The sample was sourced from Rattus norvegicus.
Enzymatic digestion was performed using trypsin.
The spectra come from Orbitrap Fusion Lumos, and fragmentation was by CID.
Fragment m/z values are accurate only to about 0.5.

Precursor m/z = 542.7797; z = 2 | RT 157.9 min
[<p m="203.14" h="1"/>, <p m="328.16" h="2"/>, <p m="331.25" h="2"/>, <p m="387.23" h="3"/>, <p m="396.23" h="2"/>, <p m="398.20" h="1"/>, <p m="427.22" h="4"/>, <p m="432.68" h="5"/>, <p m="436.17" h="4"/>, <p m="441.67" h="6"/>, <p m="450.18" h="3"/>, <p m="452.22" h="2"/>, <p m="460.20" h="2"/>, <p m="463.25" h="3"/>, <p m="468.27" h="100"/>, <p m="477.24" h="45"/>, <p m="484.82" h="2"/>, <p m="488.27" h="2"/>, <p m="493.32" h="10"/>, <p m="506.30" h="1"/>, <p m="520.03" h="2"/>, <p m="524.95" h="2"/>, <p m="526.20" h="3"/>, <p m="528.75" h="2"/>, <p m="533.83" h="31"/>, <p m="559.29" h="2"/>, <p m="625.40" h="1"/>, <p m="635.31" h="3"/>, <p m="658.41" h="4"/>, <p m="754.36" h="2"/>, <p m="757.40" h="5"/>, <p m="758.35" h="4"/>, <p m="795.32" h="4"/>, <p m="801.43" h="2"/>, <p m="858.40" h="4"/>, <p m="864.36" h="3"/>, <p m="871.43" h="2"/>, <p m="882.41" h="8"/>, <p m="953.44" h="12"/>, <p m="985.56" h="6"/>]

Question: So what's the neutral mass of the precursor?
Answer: 1083.545 Da, the result of (m/z minus 1.00728) times 2.

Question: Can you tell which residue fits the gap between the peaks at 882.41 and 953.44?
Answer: That is a gap of 71.03, so it matches alanine (A) (residue mass 71.04).

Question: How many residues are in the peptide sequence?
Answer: It contains 7 residues.

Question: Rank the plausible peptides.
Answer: [+229.1629]-YLEC[+57.0215]SAL [near certain]

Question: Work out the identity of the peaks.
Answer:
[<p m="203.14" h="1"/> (y2), <p m="328.16" h="2"/> (?), <p m="331.25" h="2"/> (?), <p m="387.23" h="3"/> (?), <p m="396.23" h="2"/> (?), <p m="398.20" h="1"/> (?), <p m="427.22" h="4"/> (?), <p m="432.68" h="5"/> (?), <p m="436.17" h="4"/> (?), <p m="441.67" h="6"/> (?), <p m="450.18" h="3"/> (y4), <p m="452.22" h="2"/> (?), <p m="460.20" h="2"/> (?), <p m="463.25" h="3"/> (?), <p m="468.27" h="100"/> (?), <p m="477.24" h="45"/> (?), <p m="484.82" h="2"/> (?), <p m="488.27" h="2"/> (b2-H2O), <p m="493.32" h="10"/> (?), <p m="506.30" h="1"/> (b2), <p m="520.03" h="2"/> (?), <p m="524.95" h="2"/> (?), <p m="526.20" h="3"/> (?), <p m="528.75" h="2"/> (?), <p m="533.83" h="31"/> (prec-H2O(2+)), <p m="559.29" h="2"/> (?), <p m="625.40" h="1"/> (?), <p m="635.31" h="3"/> (b3), <p m="658.41" h="4"/> (?), <p m="754.36" h="2"/> (?), <p m="757.40" h="5"/> (?), <p m="758.35" h="4"/> (?), <p m="795.32" h="4"/> (b4), <p m="801.43" h="2"/> (?), <p m="858.40" h="4"/> (?), <p m="864.36" h="3"/> (b5-H2O), <p m="871.43" h="2"/> (?), <p m="882.41" h="8"/> (b5), <p m="953.44" h="12"/> (b6), <p m="985.56" h="6"/> (?)]

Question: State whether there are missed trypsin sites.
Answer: Missed sites: 0.

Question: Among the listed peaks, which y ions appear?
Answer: y2 and y4.

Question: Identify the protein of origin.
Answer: Rho-related GTP-binding protein RhoV (Rhov, Q9Z1Y0), residues 183 to 189 (shared; other genes: 8).